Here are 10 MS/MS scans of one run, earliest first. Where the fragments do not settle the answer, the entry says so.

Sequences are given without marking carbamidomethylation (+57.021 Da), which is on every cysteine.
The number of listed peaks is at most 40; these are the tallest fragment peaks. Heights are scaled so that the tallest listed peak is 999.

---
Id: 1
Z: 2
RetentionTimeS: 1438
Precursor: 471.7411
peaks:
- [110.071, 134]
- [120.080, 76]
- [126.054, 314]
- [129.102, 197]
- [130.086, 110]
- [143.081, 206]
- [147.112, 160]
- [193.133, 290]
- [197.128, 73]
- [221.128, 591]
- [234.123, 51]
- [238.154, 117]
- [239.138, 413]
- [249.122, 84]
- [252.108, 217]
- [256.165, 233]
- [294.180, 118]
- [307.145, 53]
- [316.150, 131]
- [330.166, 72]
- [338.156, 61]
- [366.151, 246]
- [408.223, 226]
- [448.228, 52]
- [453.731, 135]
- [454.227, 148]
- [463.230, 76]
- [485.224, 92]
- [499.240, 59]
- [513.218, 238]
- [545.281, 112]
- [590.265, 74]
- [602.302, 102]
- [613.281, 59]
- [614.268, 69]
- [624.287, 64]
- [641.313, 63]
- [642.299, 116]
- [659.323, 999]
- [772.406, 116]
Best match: (ac)-QLGGHNFK - highly likely, 90%
Backbone bonds with an ion: 7 of 7
Protein's organism: Flavobacterium johnsoniae
Fragment assignments: 110.071 [H immonium], 120.080 [F immonium], 129.102 [y1-H2O], 130.086 [y1-NH3], 143.081 [a1], 147.112 [y1], 252.108 [int. HN], 256.165 [a2], 294.180 [y2], 316.150 [b6-H2O++], 330.166 [y6++], 366.151 [int. GGHN], 408.223 [y3], 463.230 [precursor-NH3++], 545.281 [y4], 602.302 [y5], 642.299 [y6-NH3], 659.323 [y6], 772.406 [y7]

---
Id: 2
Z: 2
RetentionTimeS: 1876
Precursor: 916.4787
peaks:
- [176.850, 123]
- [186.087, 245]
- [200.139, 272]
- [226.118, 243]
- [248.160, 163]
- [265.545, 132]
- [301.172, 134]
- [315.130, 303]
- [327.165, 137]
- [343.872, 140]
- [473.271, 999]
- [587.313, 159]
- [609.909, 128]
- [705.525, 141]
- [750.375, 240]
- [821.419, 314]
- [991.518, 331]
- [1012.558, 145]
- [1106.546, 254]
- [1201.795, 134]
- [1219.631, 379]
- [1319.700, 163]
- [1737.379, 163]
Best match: AKNAEVLN(deam)GIAYNPQTK - highly likely, 90%
Backbone bonds with an ion: 9 of 16
Protein's organism: Flavobacterium johnsoniae
Fragment assignments: 186.087 [int. NA], 200.139 [b2], 226.118 [int. PQ], 248.160 [y2], 315.130 [int. NAE], 327.165 [int. PQT], 473.271 [y4], 587.313 [y5], 750.375 [y6], 821.419 [y7], 991.518 [y9], 1106.546 [y10], 1219.631 [y11]

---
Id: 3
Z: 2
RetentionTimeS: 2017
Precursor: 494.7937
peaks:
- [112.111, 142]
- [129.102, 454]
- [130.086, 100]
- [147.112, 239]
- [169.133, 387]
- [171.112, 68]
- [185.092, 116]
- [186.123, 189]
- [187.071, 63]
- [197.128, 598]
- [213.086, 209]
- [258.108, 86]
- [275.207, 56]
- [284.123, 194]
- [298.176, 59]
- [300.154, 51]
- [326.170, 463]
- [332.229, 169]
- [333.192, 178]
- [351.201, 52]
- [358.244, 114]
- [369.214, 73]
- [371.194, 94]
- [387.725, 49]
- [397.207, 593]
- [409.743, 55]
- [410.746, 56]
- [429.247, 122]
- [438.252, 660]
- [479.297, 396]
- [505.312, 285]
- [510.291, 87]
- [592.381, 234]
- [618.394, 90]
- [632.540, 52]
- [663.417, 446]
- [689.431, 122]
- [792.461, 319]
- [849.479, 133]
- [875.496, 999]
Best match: (+26)-IGEAIFGKK - more likely than not, 70%
Fragment assignments: 112.111 [a1], 129.102 [y1-H2O], 130.086 [y1-NH3], 147.112 [y1], 169.133 [a2], 186.123 [int. GK], 187.071 [int. GE], 197.128 [b2], 258.108 [int. GEA], 275.207 [y2], 298.176 [a3], 326.170 [b3], 332.229 [y3], 333.192 [int. FGK], 369.214 [a4], 371.194 [int. GEAI], 387.725 [y7-H2O++], 397.207 [b4], 479.297 [y4], 510.291 [b5], 592.381 [y5], 663.417 [y6], 792.461 [y7], 849.479 [y8]

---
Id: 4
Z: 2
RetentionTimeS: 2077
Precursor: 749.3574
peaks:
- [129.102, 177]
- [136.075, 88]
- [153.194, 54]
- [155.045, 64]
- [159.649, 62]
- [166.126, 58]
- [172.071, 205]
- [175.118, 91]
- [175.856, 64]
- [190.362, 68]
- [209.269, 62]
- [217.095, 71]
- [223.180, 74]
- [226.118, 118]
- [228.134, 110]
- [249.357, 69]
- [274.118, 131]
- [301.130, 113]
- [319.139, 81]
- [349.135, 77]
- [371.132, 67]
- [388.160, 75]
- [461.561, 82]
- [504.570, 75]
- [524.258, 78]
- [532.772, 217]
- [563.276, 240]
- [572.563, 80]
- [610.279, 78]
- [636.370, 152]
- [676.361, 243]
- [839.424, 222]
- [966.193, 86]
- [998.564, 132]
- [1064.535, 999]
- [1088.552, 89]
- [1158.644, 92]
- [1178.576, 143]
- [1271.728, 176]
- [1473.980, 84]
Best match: GNFNPQYLTESAR picked at isotope +1 - almost certain, 99%
Backbone bonds with an ion: 7 of 12
Protein's organism: Flavobacterium johnsoniae
Fragment assignments: 136.075 [Y immonium], 155.045 [b2-NH3], 172.071 [b2], 175.118 [y1], 226.118 [int. PQ], 301.130 [b3-H2O], 319.139 [b3], 524.258 [y9-NH3++], 532.772 [y9++], 563.276 [y5], 676.361 [y6], 839.424 [y7], 1064.535 [y9], 1178.576 [y10]

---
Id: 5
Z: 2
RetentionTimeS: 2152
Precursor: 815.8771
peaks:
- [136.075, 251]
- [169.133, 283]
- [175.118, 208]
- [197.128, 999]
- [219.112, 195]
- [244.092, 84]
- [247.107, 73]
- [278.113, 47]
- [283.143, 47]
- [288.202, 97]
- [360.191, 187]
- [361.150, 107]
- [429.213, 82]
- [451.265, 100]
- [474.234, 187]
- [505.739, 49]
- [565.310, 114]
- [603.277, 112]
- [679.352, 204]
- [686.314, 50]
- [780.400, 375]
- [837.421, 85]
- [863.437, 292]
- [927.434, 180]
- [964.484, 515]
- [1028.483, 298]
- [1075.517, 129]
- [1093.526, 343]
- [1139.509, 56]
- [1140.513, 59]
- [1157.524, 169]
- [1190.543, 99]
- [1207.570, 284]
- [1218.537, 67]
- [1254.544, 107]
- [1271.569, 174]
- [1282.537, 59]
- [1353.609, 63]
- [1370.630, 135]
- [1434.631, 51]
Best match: (+26)-LGYNETM(ox)TNNYLR - highly likely, 90%
Backbone bonds with an ion: 11 of 12
Protein's organism: Flavobacterium johnsoniae
Fragment assignments: 136.075 [Y immonium], 169.133 [a2], 175.118 [y1], 197.128 [b2], 244.092 [int. NE], 278.113 [int. YN], 288.202 [y2], 360.191 [b3], 451.265 [y3], 474.234 [b4], 505.739 [y8-H2O++], 565.310 [y4], 603.277 [b5], 679.352 [y5], 686.314 [b6-H2O], 780.400 [y6], 863.437 [y7-CH4SO], 927.434 [y7], 964.484 [y8-CH4SO], 1028.483 [y8], 1093.526 [y9-CH4SO], 1139.509 [y9-H2O], 1140.513 [y9-H2O M+1], 1157.524 [y9], 1207.570 [y10-CH4SO], 1254.544 [y10-NH3], 1271.569 [y10], 1370.630 [y11-CH4SO], 1434.631 [y11]

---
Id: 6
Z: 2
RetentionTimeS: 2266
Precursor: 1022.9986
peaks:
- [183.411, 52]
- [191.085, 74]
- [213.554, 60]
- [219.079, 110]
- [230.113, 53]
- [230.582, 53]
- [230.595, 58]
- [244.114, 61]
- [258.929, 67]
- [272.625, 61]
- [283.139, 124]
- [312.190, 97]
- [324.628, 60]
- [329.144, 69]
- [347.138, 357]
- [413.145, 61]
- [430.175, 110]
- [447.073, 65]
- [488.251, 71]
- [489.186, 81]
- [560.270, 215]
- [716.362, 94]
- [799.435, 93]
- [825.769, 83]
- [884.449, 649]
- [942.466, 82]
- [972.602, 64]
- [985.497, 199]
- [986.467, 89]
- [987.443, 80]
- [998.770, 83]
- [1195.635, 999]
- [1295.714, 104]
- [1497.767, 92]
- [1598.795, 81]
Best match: unidentified

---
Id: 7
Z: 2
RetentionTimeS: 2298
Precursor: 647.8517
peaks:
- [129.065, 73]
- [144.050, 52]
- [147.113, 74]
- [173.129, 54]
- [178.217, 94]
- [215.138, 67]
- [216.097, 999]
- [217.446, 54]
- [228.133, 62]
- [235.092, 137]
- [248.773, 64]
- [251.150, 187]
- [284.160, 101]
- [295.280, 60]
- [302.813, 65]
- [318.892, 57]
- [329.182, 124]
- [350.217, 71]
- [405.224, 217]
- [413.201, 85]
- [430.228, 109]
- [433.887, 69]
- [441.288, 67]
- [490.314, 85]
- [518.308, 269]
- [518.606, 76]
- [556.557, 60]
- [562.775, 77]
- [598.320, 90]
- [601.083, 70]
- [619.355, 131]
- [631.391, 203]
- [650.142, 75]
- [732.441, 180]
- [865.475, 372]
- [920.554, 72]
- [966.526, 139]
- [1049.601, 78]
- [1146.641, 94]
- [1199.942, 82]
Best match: TNITPAVHIITD - highly likely, 85%
Backbone bonds with an ion: 5 of 11
Protein's organism: Flavobacterium johnsoniae
Fragment assignments: 215.138 [int. IT], 216.097 [b2], 228.133 [int. NI], 235.092 [y2], 251.150 [int. HI], 329.182 [b3], 350.217 [int. VHI], 405.224 [int. PAVH], 413.201 [b4-NH3], 430.228 [b4], 518.308 [int. PAVHI], 598.320 [b6], 631.391 [int. PAVHII], 865.475 [y8], 966.526 [y9]

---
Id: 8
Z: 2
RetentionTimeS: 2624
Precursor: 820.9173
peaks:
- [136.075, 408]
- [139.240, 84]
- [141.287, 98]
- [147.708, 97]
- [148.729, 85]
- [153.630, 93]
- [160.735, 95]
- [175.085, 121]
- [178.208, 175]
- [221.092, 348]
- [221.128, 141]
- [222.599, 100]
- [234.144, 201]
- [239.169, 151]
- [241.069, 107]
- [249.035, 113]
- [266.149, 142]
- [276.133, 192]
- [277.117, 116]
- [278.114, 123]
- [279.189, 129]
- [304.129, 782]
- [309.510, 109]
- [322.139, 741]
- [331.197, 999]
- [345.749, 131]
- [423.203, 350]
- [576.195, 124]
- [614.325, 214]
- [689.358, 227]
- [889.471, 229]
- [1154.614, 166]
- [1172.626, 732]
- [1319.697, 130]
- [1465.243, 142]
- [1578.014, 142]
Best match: YGTFPSVSLGW(ox)VPSK - more likely than not, 70%
Fragment assignments: 136.075 [Y immonium], 221.092 [b2], 234.144 [y2], 304.129 [b3-H2O], 322.139 [b3], 331.197 [y3], 614.325 [y5-H2O], 689.358 [y6], 889.471 [y8], 1154.614 [y11-H2O], 1172.626 [y11], 1319.697 [y12]

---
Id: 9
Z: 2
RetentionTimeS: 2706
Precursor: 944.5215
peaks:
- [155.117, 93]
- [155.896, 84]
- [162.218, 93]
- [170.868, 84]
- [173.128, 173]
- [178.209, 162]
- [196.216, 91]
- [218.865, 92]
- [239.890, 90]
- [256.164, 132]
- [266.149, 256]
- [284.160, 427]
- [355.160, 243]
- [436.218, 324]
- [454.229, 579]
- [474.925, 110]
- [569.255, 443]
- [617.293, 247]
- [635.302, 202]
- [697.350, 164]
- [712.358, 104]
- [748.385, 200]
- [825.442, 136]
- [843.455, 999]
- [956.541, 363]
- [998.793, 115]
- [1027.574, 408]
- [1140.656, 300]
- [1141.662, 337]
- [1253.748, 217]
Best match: (ac)-LQSTYILALPEQVDKK - about even, 40%
Fragment assignments: 256.164 [a2], 266.149 [b2-H2O], 284.160 [b2], 355.160 [int. PEQ], 454.229 [b4-H2O], 569.255 [int. PEQVD], 617.293 [b5-H2O], 635.302 [b5], 697.350 [int. PEQVDK], 748.385 [b6], 825.442 [y7-H2O], 843.455 [y7], 956.541 [y8], 1027.574 [y9], 1140.656 [y10], 1141.662 [y10 M+1], 1253.748 [y11]

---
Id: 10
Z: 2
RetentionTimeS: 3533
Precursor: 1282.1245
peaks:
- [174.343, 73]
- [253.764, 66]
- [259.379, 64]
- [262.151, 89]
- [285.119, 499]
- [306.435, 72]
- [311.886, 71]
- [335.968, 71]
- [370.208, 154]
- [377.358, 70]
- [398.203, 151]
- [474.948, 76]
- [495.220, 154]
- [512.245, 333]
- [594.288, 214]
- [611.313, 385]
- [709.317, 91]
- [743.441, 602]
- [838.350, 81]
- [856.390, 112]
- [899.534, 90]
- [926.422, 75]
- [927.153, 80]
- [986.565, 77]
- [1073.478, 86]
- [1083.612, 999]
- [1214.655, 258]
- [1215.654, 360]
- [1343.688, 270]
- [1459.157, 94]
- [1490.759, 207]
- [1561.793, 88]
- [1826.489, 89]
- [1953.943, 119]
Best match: (+26)-SGNLNVDEFAFEMPSGVPASLLSR - highly likely, 85%
Backbone bonds with an ion: 13 of 23
Protein's organism: Flavobacterium johnsoniae
Fragment assignments: 262.151 [y2], 285.119 [b3], 370.208 [a4], 398.203 [b4], 495.220 [b5-NH3], 512.245 [b5], 594.288 [b6-NH3], 611.313 [b6], 709.317 [b7-NH3], 743.441 [y7], 838.350 [b8-NH3], 899.534 [y9], 986.565 [y10], 1073.478 [b10], 1083.612 [y11], 1214.655 [y12], 1215.654 [y12 M+1], 1343.688 [y13], 1490.759 [y14], 1561.793 [y15]

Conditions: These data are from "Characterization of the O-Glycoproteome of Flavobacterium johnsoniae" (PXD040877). Sample organism: Flavobacterium johnsoniae UW101. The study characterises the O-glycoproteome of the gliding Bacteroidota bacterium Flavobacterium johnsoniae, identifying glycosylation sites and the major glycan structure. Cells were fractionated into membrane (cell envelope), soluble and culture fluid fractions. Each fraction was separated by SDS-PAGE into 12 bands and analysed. The sample: strain: UW101; extract: SDS-PAGE gel bands, trypsin digest. The proteins were cleaved with trypsin. Tandem mass spectra were obtained on Orbitrap Fusion Lumos.